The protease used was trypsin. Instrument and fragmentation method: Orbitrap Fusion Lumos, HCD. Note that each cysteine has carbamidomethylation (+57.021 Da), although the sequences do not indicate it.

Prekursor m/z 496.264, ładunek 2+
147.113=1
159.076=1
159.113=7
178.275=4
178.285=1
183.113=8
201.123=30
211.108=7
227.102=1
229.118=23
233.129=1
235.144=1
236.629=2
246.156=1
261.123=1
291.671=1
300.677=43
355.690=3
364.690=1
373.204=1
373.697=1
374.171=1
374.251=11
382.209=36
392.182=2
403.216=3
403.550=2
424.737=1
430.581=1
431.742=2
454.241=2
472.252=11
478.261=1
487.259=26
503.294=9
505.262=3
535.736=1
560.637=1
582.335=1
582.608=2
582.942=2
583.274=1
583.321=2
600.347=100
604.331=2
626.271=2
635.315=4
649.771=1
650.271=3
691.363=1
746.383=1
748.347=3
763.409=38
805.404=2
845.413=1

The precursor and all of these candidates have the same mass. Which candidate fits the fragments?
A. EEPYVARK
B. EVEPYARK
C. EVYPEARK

Answer: C, EVYPEARK. Matching the b and y ions to the spectrum gives 4 for A, 7 for B and 11 for C.

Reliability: very high, 99%
Explained peaks: y1 at 147.113, y3 at 374.251, y4 at 503.294, y5 at 600.347, y5²⁺ at 300.677, y6 at 763.409, y6²⁺ at 382.209, y7²⁺ at 431.742, b2 at 229.118, b3 at 392.182, b7 at 845.413, y5-H2O at 582.335, y5-NH3 at 583.321, y5-H2O²⁺ at 291.671, y6-NH3 at 746.383, y6-H2O²⁺ at 373.204, y6-NH3²⁺ at 373.697, b2-H2O at 211.108, b3-H2O at 374.171, a2 at 201.123, p-H2O²⁺ at 487.259, int. PE at 227.102, int. YP-CO at 233.129, int. YP at 261.123, int. PEAR at 454.241
Another precursor seems to contribute: GENSVSVDGK, 2+, precursor 496.24. Ions: y5 at 505.262, y6 at 604.331, y7 at 691.363, y8 at 805.404